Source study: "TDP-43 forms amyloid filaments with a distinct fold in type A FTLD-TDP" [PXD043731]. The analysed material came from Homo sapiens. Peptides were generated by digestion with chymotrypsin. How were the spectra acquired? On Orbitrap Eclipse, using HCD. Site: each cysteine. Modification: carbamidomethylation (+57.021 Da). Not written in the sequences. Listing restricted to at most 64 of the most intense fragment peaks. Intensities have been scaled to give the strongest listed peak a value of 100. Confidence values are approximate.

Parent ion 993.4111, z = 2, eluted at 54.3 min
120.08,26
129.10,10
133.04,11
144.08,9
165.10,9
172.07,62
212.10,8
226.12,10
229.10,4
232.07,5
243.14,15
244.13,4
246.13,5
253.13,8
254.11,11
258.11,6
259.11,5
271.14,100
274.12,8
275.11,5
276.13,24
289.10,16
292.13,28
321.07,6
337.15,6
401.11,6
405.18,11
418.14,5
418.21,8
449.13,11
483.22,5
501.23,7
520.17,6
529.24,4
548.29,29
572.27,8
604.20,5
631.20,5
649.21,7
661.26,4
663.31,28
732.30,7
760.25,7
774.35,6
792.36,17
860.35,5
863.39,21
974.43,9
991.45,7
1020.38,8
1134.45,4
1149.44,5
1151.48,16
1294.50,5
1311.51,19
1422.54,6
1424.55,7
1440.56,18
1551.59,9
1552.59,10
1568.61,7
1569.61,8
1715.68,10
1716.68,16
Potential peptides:
1. NGVFQECCQAEDKGACL [near certain, 99%]
Molecular formula: C79H124N24O30S3 | Intensity explained: 80% | Protein match: Albumin (ALB, P02769) | Species: Bos taurus
What each peak is: 120.08 -> F immonium, 133.04 -> C(cam) immonium, 144.08 -> a2, 172.07 -> b2, 232.07 -> internal-AC, 243.14 -> a3, 244.13 -> internal-DK, 253.13 -> b3-H2O, 254.11 -> b3-NH3, 258.11 -> internal-QE, 271.14 -> b3, 274.12 -> y2-H2O, 276.13 -> internal-FQ, 289.10 -> internal-CQ, 292.13 -> y2, 321.07 -> internal-CC, 405.18 -> internal-FQE, 418.14 -> internal-QEC, 418.21 -> b4, 449.13 -> internal-CCQ, 520.17 -> internal-CCQA, 529.24 -> b5-NH3, 548.29 -> y5, 663.31 -> y6, 774.35 -> y7-H2O, 792.36 -> y7, 863.39 -> y8, 974.43 -> y9-NH3, 991.45 -> y9, 1134.45 -> y10-NH3, 1151.48 -> y10, 1311.51 -> y11, 1422.54 -> y12-H2O, 1440.56 -> y12, 1551.59 -> y13-NH3, 1552.59 -> y13-NH3 M+1, 1568.61 -> y13, 1569.61 -> y13 M+1, 1715.68 -> y14, 1716.68 -> y14 M+1